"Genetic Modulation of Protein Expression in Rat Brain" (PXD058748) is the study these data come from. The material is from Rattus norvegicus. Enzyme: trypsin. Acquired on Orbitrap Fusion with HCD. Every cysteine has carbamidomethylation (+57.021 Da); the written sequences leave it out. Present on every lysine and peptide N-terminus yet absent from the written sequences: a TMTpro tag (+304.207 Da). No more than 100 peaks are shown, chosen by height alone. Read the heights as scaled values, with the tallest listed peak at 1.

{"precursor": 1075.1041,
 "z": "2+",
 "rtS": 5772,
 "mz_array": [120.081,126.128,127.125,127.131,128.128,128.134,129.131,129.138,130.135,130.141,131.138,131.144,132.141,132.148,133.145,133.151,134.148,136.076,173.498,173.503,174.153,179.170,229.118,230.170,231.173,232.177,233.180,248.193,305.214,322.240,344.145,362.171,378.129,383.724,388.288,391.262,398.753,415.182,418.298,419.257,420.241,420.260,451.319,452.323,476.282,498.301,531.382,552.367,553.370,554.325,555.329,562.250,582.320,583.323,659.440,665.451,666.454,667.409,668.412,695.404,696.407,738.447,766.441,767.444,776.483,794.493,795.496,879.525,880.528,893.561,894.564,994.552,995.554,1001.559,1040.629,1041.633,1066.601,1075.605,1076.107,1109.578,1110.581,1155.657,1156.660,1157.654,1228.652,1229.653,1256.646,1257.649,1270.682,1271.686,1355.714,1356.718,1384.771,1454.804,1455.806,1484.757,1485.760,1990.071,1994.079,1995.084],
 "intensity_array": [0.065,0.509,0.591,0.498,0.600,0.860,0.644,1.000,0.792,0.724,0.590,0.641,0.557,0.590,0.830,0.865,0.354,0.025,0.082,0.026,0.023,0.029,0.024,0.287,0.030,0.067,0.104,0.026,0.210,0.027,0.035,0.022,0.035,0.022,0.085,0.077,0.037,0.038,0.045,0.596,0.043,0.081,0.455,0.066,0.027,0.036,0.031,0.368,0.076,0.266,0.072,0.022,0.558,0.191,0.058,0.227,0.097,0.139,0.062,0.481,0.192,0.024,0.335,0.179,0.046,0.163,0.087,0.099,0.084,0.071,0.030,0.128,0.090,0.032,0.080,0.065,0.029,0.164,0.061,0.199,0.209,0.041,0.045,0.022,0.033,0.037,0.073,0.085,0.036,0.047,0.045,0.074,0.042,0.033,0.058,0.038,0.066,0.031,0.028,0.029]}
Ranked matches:
- NYIALDDFVELTK (firm, 99%)
Modified residues: only the fixed ones | Chemical formula: C87[13C]14H159N17[15N]4O29 | Calculated monoisotopic mass: 2148.1964 Da | Error: -1.3 ppm | Explained intensity: 92% | Protein: Wolframin ER transmembrane glycoprotein (Wfs1, E9PT53) | Species: Rattus norvegicus | Neutral mass: 2148.194 Da
Peak identities: 451.319 -> y1, 552.367 -> y2, 665.451 -> y3, 794.493 -> y4, 893.561 -> y5, 1040.629 -> y6, 1155.657 -> y7, 1270.682 -> y8, 1454.804 -> y10, 419.257 -> b1, 582.320 -> b2, 695.404 -> b3, 766.441 -> b4, 879.525 -> b5, 994.552 -> b6, 1109.578 -> b7, 1256.646 -> b8, 1355.714 -> b9, 1484.757 -> b10, 776.483 -> y4-H2O, 391.262 -> a1, 554.325 -> a2, 667.409 -> a3, 738.447 -> a4, 1228.652 -> a8, 229.118 -> int(LD), 344.145 -> int(LDD), 362.171 -> int(DFV), 378.129 -> int(DDF), 415.182 -> int(ALDD), 120.081 -> imm F, 136.076 -> imm Y, 305.214 -> intact tag, 126.128 -> reporter, 127.125 -> reporter, 127.131 -> reporter, 128.128 -> reporter, 128.134 -> reporter, 129.131 -> reporter, 129.138 -> reporter, 130.135 -> reporter, 130.141 -> reporter, 131.138 -> reporter, 131.144 -> reporter, 132.141 -> reporter, 132.148 -> reporter, 133.145 -> reporter, 133.151 -> reporter, 134.148 -> reporter, 420.260 -> b1 isotope, 452.323 -> y1 isotope, 553.370 -> y2 isotope, 555.329 -> a2 isotope, 583.323 -> b2 isotope, 666.454 -> y3 isotope, 668.412 -> a3 isotope, 696.407 -> b3 isotope, 767.444 -> b4 isotope, 795.496 -> y4 isotope, 880.528 -> b5 isotope, 894.564 -> y5 isotope, 995.554 -> b6 isotope, 1041.633 -> y6 isotope, 1110.581 -> b7 isotope, 1156.660 -> y7 isotope, 1157.654 -> y7 2nd isotope, 1229.653 -> a8 isotope, 1257.649 -> b8 isotope, 1271.686 -> y8 isotope, 1455.806 -> y10 isotope, 1485.760 -> b10 isotope